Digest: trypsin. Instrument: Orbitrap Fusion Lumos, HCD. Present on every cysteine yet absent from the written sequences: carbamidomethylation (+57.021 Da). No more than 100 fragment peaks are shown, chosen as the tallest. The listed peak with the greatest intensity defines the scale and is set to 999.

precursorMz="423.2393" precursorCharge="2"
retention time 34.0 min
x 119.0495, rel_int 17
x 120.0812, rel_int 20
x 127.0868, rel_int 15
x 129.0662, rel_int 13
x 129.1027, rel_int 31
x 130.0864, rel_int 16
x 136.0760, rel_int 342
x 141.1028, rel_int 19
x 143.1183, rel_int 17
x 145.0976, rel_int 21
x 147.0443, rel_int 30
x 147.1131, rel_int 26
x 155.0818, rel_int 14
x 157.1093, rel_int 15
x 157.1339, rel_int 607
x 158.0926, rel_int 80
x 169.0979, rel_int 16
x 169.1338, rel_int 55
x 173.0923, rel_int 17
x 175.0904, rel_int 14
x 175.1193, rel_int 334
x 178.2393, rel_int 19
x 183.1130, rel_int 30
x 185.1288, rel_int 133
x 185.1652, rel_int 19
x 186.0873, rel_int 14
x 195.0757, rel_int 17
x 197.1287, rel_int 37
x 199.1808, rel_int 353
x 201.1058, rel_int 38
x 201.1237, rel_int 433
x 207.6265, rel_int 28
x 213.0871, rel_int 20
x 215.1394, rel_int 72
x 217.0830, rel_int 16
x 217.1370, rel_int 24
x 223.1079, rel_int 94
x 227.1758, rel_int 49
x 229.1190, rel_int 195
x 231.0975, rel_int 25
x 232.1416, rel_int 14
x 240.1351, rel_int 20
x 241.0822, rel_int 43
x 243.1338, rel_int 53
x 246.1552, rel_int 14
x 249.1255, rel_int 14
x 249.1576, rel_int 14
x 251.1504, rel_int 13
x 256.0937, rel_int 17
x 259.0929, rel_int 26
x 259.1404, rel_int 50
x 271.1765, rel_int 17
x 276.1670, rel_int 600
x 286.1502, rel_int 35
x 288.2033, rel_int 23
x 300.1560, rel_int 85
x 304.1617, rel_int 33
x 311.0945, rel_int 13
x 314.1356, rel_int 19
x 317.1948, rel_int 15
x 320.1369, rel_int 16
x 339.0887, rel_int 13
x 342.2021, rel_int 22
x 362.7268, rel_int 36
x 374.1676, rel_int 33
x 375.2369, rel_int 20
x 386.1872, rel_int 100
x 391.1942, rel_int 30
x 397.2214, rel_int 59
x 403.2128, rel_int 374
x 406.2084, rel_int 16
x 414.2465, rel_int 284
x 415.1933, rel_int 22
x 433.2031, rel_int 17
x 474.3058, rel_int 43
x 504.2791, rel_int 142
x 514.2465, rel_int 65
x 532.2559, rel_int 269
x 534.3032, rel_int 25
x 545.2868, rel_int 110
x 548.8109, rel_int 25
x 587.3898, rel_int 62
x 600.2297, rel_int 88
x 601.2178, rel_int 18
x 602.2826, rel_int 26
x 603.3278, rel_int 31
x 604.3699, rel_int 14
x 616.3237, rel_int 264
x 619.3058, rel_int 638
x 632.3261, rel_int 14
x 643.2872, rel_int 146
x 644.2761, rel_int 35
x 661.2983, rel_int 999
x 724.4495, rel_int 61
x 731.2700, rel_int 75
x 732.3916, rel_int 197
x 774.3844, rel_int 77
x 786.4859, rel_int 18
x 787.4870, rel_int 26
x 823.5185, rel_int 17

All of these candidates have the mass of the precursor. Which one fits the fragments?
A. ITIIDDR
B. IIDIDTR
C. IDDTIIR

IIDIDTR, candidate B. In terms of matched b and y ions, the counts are 3 for A, 8 for B and 4 for C.

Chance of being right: 99%
Identified fragments:
* 157.1093 = y1-H2O
* 158.0926 = y1-NH3
* 175.1193 = y1
* 199.1808 = a2
* 227.1758 = b2
* 259.1404 = y2-NH3
* 276.1670 = y2
* 342.2021 = b3
* 374.1676 = y3-NH3
* 391.1942 = y3
* 504.2791 = y4
* 602.2826 = y5-NH3
* 619.3058 = y5
* 732.3916 = y6
Probably co-isolated: DLAMPAAR, charge 2, m/z 422.72; its peaks: b2 229.1190, y2 246.1552, b3 300.1560, y3 317.1948, y4 414.2465, y5 545.2868, y6 616.3237